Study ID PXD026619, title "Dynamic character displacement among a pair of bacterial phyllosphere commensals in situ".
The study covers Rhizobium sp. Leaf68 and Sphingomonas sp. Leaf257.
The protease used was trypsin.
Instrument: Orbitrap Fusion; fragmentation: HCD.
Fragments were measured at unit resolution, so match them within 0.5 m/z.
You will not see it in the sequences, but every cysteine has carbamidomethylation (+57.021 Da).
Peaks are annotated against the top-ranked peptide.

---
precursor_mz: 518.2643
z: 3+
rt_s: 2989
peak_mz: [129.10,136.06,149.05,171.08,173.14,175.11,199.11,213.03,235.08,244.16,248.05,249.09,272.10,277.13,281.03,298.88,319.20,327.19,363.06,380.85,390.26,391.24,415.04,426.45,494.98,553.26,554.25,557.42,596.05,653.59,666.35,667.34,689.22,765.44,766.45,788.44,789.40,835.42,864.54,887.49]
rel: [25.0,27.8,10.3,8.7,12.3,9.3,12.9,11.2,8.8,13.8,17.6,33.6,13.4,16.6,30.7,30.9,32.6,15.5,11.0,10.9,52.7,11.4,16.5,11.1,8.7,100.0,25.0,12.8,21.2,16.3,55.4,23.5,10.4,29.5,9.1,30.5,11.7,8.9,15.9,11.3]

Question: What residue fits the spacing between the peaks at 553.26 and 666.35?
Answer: Subtraction gives 113.09, which matches the residue mass of leucine or isoleucine (L/I) (113.08).

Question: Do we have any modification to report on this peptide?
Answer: No modification to report.

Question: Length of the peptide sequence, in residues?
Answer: The peptide has 14 residues.

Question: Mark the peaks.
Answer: 175.11 [y1]; 319.20 [y3]; 390.26 [y4]; 553.26 [y5]; 277.13 [y5++]; 666.35 [y6]; 765.44 [y7]; 864.54 [y8]; 596.05 [y11++]; 653.59 [y12++]; 248.05 [b2]; 363.06 [b3]; 689.22 [b6]; 788.44 [b7]; 887.49 [b8]; 136.06 [immonium Y]; 391.24 [y4 13C]; 554.25 [y5 13C]; 667.34 [y6 13C]; 766.45 [y7 13C]; 789.40 [b7 13C]

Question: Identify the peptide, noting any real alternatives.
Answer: SCDPTKVVLYASGR (prob. 99%)

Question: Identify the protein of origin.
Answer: Formate dehydrogenase (NS319_02795, A0A147I5G5, Sphingomonas sanguinis), residues 144 to 157.

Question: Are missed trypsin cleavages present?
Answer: 1; cleavage was missed after K6.

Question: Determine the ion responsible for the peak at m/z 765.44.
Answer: The peak at m/z 765.44 is the ion y7, which here means the last 7 residues (VLYASGR), charge 1+.